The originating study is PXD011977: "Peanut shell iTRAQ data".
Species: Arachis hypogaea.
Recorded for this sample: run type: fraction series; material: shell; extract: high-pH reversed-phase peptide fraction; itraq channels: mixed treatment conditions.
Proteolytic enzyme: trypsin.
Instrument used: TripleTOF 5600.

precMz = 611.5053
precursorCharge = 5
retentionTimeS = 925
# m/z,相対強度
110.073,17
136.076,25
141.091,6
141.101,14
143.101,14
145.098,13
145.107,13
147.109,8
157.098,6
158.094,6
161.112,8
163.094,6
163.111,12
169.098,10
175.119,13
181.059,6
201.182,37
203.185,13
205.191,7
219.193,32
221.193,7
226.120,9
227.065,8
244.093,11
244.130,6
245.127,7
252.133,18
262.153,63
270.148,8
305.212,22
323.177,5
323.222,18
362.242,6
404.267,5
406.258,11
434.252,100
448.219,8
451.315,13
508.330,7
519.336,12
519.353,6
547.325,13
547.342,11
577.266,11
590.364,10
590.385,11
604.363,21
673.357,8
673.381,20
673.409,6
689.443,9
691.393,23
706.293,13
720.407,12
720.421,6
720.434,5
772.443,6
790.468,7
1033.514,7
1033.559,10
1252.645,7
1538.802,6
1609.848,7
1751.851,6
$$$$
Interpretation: (+304.21)-EIGSVQDPATAAASQANK(+304.21)EEADSR [high, 99%]
Matched intensity: 53% | Backbone bonds with an ion: 13 of 23 | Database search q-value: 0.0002 | Residues the ladder does not order: Q6-D7, P8-T10, A11-A16, N17-K18, A21-D22
Fragment assignments: y1 175.119, y2 262.153, y4 448.219, y5 577.266, y6 706.293, y8 1252.645, y14 1751.851, b1 434.252, b2 547.342, b3 604.363, b4 691.393, b5 790.468, b7 1033.559, y1-NH3 158.094, y2-NH3 245.127, b4-H2O 673.381, b5-H2O 772.443, a1 406.258, a2 519.336, int. PA-CO 141.101, int. PA 169.098, int. GSV-H2O 226.120, int. QD 244.093, int. GSV 244.130, int. PAT-H2O 252.133, int. PAT 270.148, tag ion 305.212